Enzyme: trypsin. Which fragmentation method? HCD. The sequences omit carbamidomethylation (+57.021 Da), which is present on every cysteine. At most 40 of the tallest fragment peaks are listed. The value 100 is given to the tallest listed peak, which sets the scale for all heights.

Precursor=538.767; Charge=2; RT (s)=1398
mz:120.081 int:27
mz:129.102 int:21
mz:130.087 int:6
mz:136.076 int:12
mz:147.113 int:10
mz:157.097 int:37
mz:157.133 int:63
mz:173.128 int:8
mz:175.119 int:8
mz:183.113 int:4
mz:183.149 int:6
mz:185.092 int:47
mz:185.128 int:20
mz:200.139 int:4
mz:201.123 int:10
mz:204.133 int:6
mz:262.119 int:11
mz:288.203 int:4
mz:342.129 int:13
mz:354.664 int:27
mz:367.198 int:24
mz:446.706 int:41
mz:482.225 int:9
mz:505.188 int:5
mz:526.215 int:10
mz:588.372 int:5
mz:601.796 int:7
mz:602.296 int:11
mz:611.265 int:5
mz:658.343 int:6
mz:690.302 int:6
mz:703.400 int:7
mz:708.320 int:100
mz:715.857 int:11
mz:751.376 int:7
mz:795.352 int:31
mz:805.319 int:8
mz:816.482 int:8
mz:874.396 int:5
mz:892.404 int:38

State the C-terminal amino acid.
K, that is, lysine.

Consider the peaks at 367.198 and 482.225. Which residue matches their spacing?
gap=115.027; residue=aspartate (D); residue mass=115.027

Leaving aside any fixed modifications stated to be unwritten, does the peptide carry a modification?
The answer is no.

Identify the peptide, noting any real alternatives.
ALPSPEDYGK (0.99)

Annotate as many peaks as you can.
129.102 -> y1-H2O+, 130.087 -> y1-NH3+, 136.076 -> imm. Y, 147.113 -> y1+, 157.097 -> int(PS-CO), 157.133 -> a2+, 185.092 -> int(PS), 185.128 -> b2+, 204.133 -> y2+, 342.129 -> int(PED), 354.664 -> y6++, 367.198 -> y3+, 446.706 -> y8++, 482.225 -> y4+, 526.215 -> int(PSPED), 611.265 -> y5+, 708.320 -> y6+, 795.352 -> y7+, 874.396 -> y8-H2O+, 892.404 -> y8+